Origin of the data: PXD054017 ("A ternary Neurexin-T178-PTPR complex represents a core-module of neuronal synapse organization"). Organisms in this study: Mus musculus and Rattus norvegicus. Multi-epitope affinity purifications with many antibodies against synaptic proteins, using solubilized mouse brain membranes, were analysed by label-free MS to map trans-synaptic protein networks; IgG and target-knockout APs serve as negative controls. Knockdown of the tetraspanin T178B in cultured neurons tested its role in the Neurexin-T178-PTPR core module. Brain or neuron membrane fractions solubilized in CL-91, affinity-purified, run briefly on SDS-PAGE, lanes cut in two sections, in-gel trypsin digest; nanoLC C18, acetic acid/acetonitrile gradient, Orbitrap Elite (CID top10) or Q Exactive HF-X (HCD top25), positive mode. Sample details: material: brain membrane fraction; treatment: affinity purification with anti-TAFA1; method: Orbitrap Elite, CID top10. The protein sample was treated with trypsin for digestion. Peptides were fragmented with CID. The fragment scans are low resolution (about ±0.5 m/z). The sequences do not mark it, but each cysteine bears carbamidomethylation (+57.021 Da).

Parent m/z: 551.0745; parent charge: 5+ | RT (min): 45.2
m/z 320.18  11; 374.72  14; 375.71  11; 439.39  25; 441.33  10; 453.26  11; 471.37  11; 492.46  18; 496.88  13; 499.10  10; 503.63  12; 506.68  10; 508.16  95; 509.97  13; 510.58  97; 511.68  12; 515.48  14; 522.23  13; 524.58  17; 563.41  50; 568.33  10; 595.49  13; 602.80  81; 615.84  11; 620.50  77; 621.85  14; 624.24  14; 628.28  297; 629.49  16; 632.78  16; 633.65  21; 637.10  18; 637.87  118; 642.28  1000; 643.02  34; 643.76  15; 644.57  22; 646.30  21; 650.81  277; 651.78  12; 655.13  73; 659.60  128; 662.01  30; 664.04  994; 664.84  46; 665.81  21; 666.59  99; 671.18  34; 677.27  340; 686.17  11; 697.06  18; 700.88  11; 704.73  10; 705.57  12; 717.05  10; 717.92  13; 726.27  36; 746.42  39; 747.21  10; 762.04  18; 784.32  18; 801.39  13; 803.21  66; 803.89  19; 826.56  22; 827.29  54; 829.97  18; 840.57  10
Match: none found
Observed mass: 2750.336 Da